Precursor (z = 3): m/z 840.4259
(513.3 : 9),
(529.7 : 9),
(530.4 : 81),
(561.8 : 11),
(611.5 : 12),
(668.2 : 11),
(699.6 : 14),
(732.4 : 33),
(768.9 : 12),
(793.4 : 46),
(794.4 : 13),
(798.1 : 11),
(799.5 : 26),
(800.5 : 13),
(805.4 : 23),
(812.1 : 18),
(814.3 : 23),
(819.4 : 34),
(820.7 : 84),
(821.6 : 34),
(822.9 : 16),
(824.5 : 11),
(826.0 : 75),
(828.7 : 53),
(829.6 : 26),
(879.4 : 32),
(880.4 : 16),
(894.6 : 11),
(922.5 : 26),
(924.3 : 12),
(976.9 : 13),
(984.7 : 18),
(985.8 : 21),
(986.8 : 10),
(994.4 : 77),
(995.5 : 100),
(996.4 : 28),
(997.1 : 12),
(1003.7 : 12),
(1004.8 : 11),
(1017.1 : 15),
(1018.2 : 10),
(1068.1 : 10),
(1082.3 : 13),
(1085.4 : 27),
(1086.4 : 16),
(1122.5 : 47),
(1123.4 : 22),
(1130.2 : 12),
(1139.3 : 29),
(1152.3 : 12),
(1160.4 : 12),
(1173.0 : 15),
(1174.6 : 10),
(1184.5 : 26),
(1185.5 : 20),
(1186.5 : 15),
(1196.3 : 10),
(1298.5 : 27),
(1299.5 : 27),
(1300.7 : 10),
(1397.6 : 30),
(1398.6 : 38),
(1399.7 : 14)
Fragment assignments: 530.4 is y4, 732.4 is y6 +SD, 879.4 is y7 +F, 994.4 is y8 +D, 1122.5 is y9 +K, 561.8 is y9 2+, 611.5 is y10 2+ +V, 799.5 is y13 2+ +YVN, 793.4 is b7, 922.5 is b8 +E, 1085.4 is b9 +Y, 1184.5 is b10 +V, 1298.5 is b11 +N, 1397.6 is b12 +V, 699.6 is b12 2+, 820.7 is b14 2+ +KD, 894.6 is b15 2+ +F, 995.5 is b17 2+ +SD, 1173.0 is b20 2+ +KIN, 513.3 is y4-NH3, 794.4 is b7 iso1, 880.4 is y7 iso1, 1086.4 is b9 iso1, 1123.4 is y9 iso1, 1185.5 is b10 iso1, 1299.5 is b11 iso1
Candidate: TVASRYDEYVNVKDFSDKINR
Estimated confidence: 99%
Theoretical neutral mass: 2518.2452 Da | Protein: Programmed cell death 6-interacting protein (PDCD6IP, Q8WUM4) | Location: 286-306 | Order not fixed by the main ion series: T1-D7, S16-D17, K18-N20

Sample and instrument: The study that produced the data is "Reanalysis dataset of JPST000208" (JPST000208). Sample: Homo sapiens. Experimental condition: material: cultured cells; health: colorectal cancer; mixed cell lines: SW480 (non-metastatic) and SW620 (metastatic). Protease: trypsin. The mass spectrometer used for acquisition was LTQ Orbitrap Velos. Fragment tolerance: 0.5 m/z.